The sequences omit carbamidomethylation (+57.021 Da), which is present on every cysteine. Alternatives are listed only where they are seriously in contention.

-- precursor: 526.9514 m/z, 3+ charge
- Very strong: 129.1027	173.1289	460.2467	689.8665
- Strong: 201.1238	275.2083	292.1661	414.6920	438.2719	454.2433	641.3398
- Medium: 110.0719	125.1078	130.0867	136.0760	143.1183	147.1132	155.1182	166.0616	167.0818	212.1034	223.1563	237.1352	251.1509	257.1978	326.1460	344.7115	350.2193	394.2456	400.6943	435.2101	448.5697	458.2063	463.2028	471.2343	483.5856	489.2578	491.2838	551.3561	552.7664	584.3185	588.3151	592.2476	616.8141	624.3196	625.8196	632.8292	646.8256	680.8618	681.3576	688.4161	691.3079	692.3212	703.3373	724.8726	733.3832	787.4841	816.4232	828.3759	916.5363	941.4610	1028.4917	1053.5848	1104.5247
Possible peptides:
* LSPNNHEVHIYKK (high, 99%)
PTMs: none; Mass error: +0.6 ppm; Share of listed intensity explained: 70%; Neutral mass: 1577.832 Da; Residues whose order the peaks leave open: H6-E7
Interpreted peaks: 147.11 [y1]; 275.21 [y2]; 438.27 [y3]; 551.36 [y4]; 688.42 [y5]; 344.71 [y5^2+]; 787.48 [y6]; 394.25 [y6^2+]; 1053.58 [y8]; 584.32 [y9^2+]; 641.34 [y10^2+]; 689.87 [y11^2+]; 460.25 [y11^3+]; 733.38 [y12^2+]; 489.26 [y12^3+]; 201.12 [b2]; 1028.49 [b9]; 129.10 [y1-H2O]; 130.09 [y1-NH3]; 257.20 [y2-H2O]; 632.83 [y10-NH3^2+]; 680.86 [y11-H2O^2+]; 681.36 [y11-NH3^2+]; 724.87 [y12-NH3^2+]; 173.13 [a2]; 212.10 [int. PN]; 223.16 [int. HI-CO]; 237.14 [int. VH]; 251.15 [int. HI]; 292.17 [int. YK]; 326.15 [int. PNN]; 350.22 [int. VHI]; 463.20 [int. PNNH]; 592.25 [int. PNNHE]; 110.07 [immonium H]; 136.08 [immonium Y]

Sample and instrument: Material from Homo sapiens was analysed. Fragmentation was carried out by HCD.